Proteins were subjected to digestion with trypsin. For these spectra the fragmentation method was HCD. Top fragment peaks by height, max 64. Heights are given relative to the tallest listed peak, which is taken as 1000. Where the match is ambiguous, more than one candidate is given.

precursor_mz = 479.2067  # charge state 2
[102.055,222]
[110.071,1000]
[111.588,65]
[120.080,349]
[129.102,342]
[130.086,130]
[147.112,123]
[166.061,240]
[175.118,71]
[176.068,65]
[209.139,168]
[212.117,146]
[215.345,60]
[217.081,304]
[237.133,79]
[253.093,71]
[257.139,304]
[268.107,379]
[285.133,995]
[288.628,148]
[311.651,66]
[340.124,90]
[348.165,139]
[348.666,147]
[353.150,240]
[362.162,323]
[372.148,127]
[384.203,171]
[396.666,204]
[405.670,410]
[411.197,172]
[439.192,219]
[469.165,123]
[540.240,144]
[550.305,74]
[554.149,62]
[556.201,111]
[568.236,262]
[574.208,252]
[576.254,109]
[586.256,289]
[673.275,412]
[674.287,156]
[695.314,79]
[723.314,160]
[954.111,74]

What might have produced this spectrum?
FHVSDHES [near certain]

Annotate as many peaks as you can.
102.055 imm E, 110.071 imm H, 120.080 imm F, 209.139 internal-HV-CO, 217.081 y2-H2O, 237.133 internal-HV, 253.093 internal-DH, 257.139 a2, 285.133 b2, 340.124 internal-SDH, 362.162 b6(2+), 372.148 y3, 384.203 b3, 396.666 y7-H2O(2+), 405.670 y7(2+), 439.192 internal-HVSD, 469.165 y4-H2O, 556.201 y5-H2O, 574.208 y5, 586.256 b5, 673.275 y6, 723.314 b6

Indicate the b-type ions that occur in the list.
b2, b3, b5 and b6.

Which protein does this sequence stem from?
Phosphoribosyl-ATP pyrophosphatase (hisE, A0ABX6J8F4), residues 101 to 108.